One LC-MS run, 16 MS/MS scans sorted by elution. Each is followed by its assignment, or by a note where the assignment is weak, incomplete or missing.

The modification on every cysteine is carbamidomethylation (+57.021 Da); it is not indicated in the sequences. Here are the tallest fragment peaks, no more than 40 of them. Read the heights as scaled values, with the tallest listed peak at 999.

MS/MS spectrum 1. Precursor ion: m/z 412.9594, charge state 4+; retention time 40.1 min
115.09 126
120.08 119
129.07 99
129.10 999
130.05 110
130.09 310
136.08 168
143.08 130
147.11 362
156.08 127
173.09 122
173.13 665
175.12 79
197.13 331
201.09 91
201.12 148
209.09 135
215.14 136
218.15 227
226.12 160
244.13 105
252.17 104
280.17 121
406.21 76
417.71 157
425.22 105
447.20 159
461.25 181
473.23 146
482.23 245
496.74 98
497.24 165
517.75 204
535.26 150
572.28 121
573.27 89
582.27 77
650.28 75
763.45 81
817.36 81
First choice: NKIEEAEEREAMAK via the M+1 peak (0.90)
Organism: Nematostella vectensis
Peak identities:
129.10  y1-H2O
130.09  y1-NH3
147.11  y1
201.12  y2-NH3
218.15  y2
226.12  b2-NH3
417.71  y7^2+
473.23  y8-H2O^2+
482.23  y8^2+
517.75  y9^2+
582.27  y10^2+

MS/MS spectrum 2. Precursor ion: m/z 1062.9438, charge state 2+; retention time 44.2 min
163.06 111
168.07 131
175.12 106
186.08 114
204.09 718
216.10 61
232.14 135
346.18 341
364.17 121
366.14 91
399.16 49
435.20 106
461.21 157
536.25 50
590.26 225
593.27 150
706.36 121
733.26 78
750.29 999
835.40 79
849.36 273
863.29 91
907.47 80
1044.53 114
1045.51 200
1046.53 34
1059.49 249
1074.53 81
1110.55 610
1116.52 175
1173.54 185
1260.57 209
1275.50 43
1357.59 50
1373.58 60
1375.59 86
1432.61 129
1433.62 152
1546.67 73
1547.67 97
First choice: SGASGGCNGDSGGPLVCEDNGR via the M+2 peak (0.99)
Organism: Nematostella vectensis
Peak identities:
175.12  y1
216.10  b3
232.14  y2
346.18  y3
399.16  b6-H2O
461.21  y4
590.26  y5
733.26  y6-NH3
750.29  y6
849.36  y7
863.29  b10
1059.49  y9
1116.52  y10
1173.54  y11
1260.57  y12
1357.59  y13-H2O
1373.58  b16
1375.59  y13
1432.61  y14
1433.62  y14 isotope
1546.67  y15
1547.67  y15 isotope

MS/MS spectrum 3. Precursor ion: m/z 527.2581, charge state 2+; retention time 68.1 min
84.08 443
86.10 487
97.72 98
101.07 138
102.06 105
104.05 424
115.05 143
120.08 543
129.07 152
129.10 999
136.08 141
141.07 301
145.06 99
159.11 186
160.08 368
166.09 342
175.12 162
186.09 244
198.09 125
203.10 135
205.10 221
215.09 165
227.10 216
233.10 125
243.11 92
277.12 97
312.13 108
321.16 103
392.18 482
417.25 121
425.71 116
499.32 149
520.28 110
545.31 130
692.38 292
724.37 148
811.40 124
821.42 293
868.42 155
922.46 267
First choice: GGAGSGFKPEF (0.99)
Mass error: +8.5 ppm | Organism: Nematostella vectensis
Peak identities:
84.08  imm K-NH3
102.06  imm E
115.05  b2
120.08  imm F
166.09  y1
186.09  b3
243.11  b4
277.12  y2-H2O
312.13  b5-H2O
392.18  y3
425.71  y8-H2O^2+
520.28  y4
724.37  y6
811.40  y7
868.42  y8

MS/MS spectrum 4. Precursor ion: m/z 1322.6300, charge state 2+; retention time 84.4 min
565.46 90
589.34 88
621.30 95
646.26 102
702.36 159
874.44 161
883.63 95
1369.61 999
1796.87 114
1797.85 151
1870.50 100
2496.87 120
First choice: AIADDCLSPAFVANHADTAPNSTQR via the M+2 peak (0.55)
Peak identities:
646.26  b6
702.36  y6
874.44  y8
1796.87  y17

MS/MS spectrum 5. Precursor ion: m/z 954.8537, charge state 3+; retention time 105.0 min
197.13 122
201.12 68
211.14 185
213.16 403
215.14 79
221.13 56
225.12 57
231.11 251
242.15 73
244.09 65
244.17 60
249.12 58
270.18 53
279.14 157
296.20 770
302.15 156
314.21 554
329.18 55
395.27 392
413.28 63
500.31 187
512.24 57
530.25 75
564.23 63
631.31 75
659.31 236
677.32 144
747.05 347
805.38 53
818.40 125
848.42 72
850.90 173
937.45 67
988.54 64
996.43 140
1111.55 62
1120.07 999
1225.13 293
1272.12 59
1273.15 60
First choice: VITVPIPPDANEQELSAVASNKDNVIK via the M+1 peak (0.60)
Peak identities:
197.13  internal VP
201.12  internal TV
211.14  internal PI
213.16  b2
215.14  internal IT
242.15  internal AVA
244.09  internal NE
296.20  b3-H2O
314.21  b3
329.18  internal SAVA
395.27  b4-H2O
413.28  b4
988.54  y9
1111.55  y21-NH3^2+
1120.07  y21^2+
1225.13  y23^2+

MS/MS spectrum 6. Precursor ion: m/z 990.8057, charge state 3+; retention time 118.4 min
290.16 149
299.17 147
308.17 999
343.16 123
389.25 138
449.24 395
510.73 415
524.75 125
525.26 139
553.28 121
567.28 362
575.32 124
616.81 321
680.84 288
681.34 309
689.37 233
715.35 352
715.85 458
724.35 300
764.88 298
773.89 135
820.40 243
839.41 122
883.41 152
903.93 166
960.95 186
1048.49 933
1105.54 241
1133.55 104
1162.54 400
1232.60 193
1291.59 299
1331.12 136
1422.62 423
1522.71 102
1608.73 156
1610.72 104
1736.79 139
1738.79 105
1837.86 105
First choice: LGHPDEYAHLVQSVMENPMMNGETIR via the M+2 peak (0.99)
Organism: Nematostella vectensis
Peak identities:
290.16  b3-H2O
308.17  b3
389.25  y3
510.73  b9^2+
524.75  y9^2+
525.26  y9^2+ isotope
567.28  b10^2+
575.32  y5
616.81  b11^2+
680.84  b12^2+
681.34  b12^2+ isotope
689.37  y6
715.35  b13-H2O^2+
715.85  b13-H2O^2+ isotope
724.35  b13^2+
764.88  b14-H2O^2+
773.89  b14^2+
820.40  y7
839.41  b15^2+
883.41  b8
903.93  b16^2+
960.95  b17^2+
1048.49  y9
1105.54  a10
1133.55  b10
1162.54  y10
1232.60  b11
1291.59  y11
1331.12  y23^2+
1422.62  y12
1608.73  y14
1736.79  y15

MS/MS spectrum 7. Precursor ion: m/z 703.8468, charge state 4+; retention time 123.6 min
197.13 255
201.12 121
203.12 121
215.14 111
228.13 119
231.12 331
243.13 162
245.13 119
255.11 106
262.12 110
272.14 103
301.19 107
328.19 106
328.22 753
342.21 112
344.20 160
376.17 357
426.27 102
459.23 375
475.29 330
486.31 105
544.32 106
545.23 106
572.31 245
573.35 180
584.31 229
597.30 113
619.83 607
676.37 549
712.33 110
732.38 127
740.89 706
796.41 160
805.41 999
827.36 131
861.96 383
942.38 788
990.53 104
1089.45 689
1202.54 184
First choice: DRPDIDDDFLEELAQEMHRPLTR via the M+1 peak (0.99)
Organism: Nematostella vectensis
Peak identities:
197.13  internal LT-H2O
215.14  internal LT
243.13  internal LE
255.11  b2-NH3
272.14  b2
486.31  y4
545.23  b9^2+
584.31  y9^2+
597.30  b5
619.83  y10^2+
676.37  y11^2+
712.33  b6
732.38  y12-NH3^2+
740.89  y12^2+
796.41  y13-H2O^2+
805.41  y13^2+
827.36  b7
861.96  y14^2+
942.38  b8
1089.45  b9
1202.54  b10

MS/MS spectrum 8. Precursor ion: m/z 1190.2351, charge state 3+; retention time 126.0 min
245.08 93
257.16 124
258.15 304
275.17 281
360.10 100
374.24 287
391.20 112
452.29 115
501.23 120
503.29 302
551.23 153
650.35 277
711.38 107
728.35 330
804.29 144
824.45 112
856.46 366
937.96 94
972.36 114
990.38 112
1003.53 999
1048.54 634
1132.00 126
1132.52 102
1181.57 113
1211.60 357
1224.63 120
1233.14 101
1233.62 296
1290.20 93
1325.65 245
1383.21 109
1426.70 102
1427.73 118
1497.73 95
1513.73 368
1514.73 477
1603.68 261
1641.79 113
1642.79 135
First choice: DVDDEETWINEKEPLLQ[Deamidated]STNYGNNLFEVQK (0.35); or DVDDEETWINEKEPLLQSTNYGNNLFEVQK via the M+1 peak (0.30); or DVDDEETWIN[Deamidated]EKEPLLQSTNYGNNLFEVQK (0.25)
The extra dalton could be deamidation or an isotope peak.
Organism: Nematostella vectensis
Peak identities for the leading candidate:
245.08  internal DE
257.16  y2-H2O
258.15  y2-NH3
275.17  y2
360.10  internal DDE
374.24  y3
501.23  internal NEKE
503.29  y4
650.35  y5
804.29  b7
972.36  b8-H2O
990.38  b8
1048.54  y9
1211.60  y10
1224.63  y21-H2O^2+
1233.62  y21^2+
1325.65  y11
1383.21  y23^2+
1426.70  y12
1513.73  y13
1514.73  y13 isotope
1603.68  b13
1642.79  y14

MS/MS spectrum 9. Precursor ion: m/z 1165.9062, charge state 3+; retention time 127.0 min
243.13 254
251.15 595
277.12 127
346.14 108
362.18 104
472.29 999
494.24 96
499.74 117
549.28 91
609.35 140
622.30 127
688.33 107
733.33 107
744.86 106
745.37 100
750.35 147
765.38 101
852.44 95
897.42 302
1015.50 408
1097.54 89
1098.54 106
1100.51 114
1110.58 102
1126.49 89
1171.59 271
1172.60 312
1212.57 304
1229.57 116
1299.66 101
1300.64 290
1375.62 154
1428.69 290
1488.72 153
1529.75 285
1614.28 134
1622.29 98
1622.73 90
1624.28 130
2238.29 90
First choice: HIENQQFTVDYLFESLTQEGVYENHPSIR via the M+2 peak (0.99)
Organism: Nematostella vectensis
Peak identities:
243.13  internal IE
251.15  b2
277.12  internal FE
362.18  b3-H2O
472.29  y4
494.24  b4
499.74  b8^2+
549.28  b9^2+
609.35  y5
622.30  b5
688.33  b11^2+
733.33  b6-NH3
744.86  b12^2+
750.35  b6
765.38  y13^2+
852.44  y7
897.42  b7
1015.50  y8
1097.54  b9
1098.54  b9 isotope
1171.59  y10
1172.60  y10 isotope
1212.57  b10
1300.64  y11
1375.62  b11
1428.69  y12
1488.72  b12
1529.75  y13
1622.29  y27^2+

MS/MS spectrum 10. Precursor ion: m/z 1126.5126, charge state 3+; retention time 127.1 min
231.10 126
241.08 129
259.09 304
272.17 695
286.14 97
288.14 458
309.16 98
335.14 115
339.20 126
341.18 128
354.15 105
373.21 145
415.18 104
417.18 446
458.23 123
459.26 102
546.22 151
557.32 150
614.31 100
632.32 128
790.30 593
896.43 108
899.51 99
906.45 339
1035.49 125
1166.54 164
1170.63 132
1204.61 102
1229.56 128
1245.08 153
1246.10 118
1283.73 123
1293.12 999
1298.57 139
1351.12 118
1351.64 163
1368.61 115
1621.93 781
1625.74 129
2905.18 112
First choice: MGVEEEDPPMLQGSHLQQAMMEGYEWVPR via the M+3 peak (0.40); or MGVEEEDPPMLQGSHLQQ[Deamidated]AMMEGYEWVPR via the M+2 peak (0.20); or MGVEEEDPPMLQGSHLQ[Deamidated]QAMMEGYEWVPR via the M+2 peak (0.15); or MGVEEEDPPMLQ[Deamidated]GSHLQQAMMEGYEWVPR via the M+2 peak (0.10)
The extra dalton could be deamidation or an isotope peak.
Peak identities for the leading candidate:
231.10  internal EE-CO
241.08  internal EE-H2O
259.09  internal EE
272.17  y2
286.14  internal GVE
288.14  b3
415.18  internal GVEE
417.18  b4
546.22  b5
557.32  y4
790.30  b7
906.45  y7
1035.49  y8
1166.54  y9
1293.12  y22^2+
1368.61  y11

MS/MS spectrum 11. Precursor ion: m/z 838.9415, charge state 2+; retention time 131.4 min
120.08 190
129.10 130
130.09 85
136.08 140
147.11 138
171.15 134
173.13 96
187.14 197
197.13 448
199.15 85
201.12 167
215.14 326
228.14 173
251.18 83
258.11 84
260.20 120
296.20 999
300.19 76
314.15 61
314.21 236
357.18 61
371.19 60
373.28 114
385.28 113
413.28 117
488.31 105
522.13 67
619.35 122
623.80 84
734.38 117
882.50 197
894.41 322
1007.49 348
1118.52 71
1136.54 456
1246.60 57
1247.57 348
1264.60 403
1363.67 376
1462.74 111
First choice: LTVVQELCDMDLLK (0.99)
Mass error: +9.5 ppm | Organism: Nematostella vectensis
Peak identities:
129.10  y1-H2O
130.09  y1-NH3
147.11  y1
171.15  internal VV-CO
173.13  internal TV-CO
187.14  a2
197.13  b2-H2O
199.15  internal VV
201.12  internal TV
215.14  b2
228.14  internal VQ
258.11  internal QE
260.20  y2
296.20  b3-H2O
300.19  internal TVV
314.21  b3
357.18  internal VQE
371.19  internal QEL
373.28  y3
385.28  a4
413.28  b4
488.31  y4
522.13  internal CDMD
619.35  y5
623.80  y10-H2O^2+
734.38  y6
894.41  y7
1007.49  y8
1118.52  y9-H2O
1136.54  y9
1246.60  y10-H2O
1247.57  y10-NH3
1264.60  y10
1363.67  y11
1462.74  y12

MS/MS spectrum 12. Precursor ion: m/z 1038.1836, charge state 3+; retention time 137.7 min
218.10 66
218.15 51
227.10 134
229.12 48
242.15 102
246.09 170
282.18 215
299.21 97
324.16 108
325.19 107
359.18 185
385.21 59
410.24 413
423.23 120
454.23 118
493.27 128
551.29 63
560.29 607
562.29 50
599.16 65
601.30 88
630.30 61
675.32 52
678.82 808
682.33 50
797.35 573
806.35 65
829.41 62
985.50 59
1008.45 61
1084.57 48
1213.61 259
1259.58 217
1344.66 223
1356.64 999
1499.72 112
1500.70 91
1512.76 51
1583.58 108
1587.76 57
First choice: LVGDPNLEFVEMPALQPPEVQMDPNMAK via the M+3 peak (0.90)
Organism: Nematostella vectensis
Peak identities:
218.10  internal NM-CO
218.15  y2
227.10  internal PE
229.12  internal VE
242.15  internal LQ
246.09  internal NM
282.18  internal PAL
324.16  internal PPE
325.19  internal PNL
359.18  internal VQM
385.21  b4
410.24  internal PALQ
423.23  internal PPEV
454.23  internal PNLE
551.29  internal PPEVQ
560.29  y5
675.32  y6
678.82  y12^2+
682.33  internal PPEVQM
806.35  y7
985.50  b9
1084.57  b10
1213.61  b11
1259.58  y11
1344.66  b12
1356.64  y12
1512.76  b14

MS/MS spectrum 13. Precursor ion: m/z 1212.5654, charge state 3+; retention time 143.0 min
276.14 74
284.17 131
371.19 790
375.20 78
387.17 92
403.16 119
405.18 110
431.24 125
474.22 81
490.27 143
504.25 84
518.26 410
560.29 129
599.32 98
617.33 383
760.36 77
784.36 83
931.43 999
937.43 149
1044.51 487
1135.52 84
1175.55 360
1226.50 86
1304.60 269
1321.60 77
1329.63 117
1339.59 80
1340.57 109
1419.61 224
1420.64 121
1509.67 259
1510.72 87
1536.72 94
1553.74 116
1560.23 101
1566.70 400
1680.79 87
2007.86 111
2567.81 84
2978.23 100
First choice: IEQFVICSPHDNISWEIFDEMIGNAEEFHK via the M+1 peak (0.90)
Organism: Nematostella vectensis
Peak identities:
276.14  internal QF
284.17  y2
371.19  b3
375.20  internal QFV
387.17  internal EQF-H2O
403.16  internal SWE
405.18  internal EQF
431.24  y3
490.27  a4
504.25  internal EQFV
518.26  b4
560.29  y4
599.32  b5-H2O
617.33  b5
760.36  y6
931.43  y8
1044.51  y9
1175.55  y10
1304.60  y11
1419.61  y12
1509.67  y25^2+
1536.72  b13-NH3
1553.74  b13
1566.70  y13

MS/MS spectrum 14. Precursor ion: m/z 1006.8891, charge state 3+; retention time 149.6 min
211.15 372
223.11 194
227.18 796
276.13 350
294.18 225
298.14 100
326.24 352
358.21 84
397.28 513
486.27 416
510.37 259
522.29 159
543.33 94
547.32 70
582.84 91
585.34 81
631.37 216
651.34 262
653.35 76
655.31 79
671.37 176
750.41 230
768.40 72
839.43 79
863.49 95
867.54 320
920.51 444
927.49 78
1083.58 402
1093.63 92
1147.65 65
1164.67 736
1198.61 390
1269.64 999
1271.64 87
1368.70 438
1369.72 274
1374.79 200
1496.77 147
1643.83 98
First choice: IIVAINKDPEAPIFQVADYGLVEDLFK via the M+1 peak (0.99)
Organism: Nematostella vectensis
Peak identities:
211.15  internal PI
227.18  b2
276.13  internal FQ
294.18  y2
298.14  internal PEA
326.24  b3
358.21  internal PIF
397.28  b4
486.27  internal PIFQ
510.37  b5
522.29  y4
547.32  b10^2+
582.84  b11^2+
585.34  internal PIFQV
631.37  b12^2+
651.34  y5
750.41  y6
863.49  y7
867.54  b8
920.51  y8
927.49  y16^2+
1083.58  y9
1093.63  b10
1147.65  b11-NH3
1164.67  b11
1198.61  y10
1269.64  y11
1368.70  y12
1374.79  b13
1496.77  y13
1643.83  y14

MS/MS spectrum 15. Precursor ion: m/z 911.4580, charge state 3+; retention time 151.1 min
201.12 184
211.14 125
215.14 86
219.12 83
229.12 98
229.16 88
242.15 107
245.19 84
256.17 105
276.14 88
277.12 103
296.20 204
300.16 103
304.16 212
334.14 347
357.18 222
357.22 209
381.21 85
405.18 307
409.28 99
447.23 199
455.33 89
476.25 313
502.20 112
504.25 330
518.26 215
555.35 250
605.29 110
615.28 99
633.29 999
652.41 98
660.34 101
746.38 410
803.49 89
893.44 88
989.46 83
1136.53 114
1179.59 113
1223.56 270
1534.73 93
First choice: EDAQ[Deamidated]LLGLGADIPTISFDDVLQDER via the M+1 peak (0.70); or EDAQLLGLGADIPTISFDDVLQDER via the M+2 peak (0.20)
The extra dalton could be deamidation or an isotope peak.
Organism: Nematostella vectensis
Peak identities for the leading candidate:
304.16  y2
660.34  y5
989.46  y8
1136.53  y9
1179.59  b12-H2O
1223.56  y10
1534.73  y13

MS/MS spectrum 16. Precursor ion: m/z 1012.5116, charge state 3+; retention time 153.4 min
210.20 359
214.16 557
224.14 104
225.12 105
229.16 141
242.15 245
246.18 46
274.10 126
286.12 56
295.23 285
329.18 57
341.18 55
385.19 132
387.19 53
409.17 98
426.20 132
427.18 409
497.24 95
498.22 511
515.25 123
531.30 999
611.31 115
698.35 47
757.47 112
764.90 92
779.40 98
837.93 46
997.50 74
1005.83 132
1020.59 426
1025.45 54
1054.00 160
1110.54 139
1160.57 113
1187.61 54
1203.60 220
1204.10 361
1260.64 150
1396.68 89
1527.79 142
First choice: QLSDAISVIGMEDFPDKWEDLLPGMVK via the M+2 peak (0.90)
Organism: Nematostella vectensis
Peak identities:
214.16  a2
224.14  b2-H2O
225.12  b2-NH3
229.16  y2-NH3
242.15  b2
246.18  y2
274.10  internal SDA
286.12  internal PGM
329.18  b3
341.18  internal PDK
385.19  internal PGMV
387.19  internal LSDA
426.20  b4-H2O
427.18  b4-NH3
497.24  b5-H2O
498.22  b5-NH3
515.25  b5
531.30  y5
611.31  b6-NH3
757.47  y7
837.93  y14^2+
1005.83  precursor-H2O^3+
1054.00  y18^2+
1110.54  y19^2+
1187.61  y10
1203.60  y21^2+
1204.10  y21^2+ isotope
1396.68  y25^2+
1527.79  y13

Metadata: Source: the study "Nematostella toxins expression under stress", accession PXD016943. The analysed material came from Nematostella vectensis. Sample details: material: whole polyps (3 females pooled); strain: North Carolina population; treatment: control (20 °C, normal conditions). Protein digestion was performed with trypsin. Run on Q Exactive, fragmented with HCD.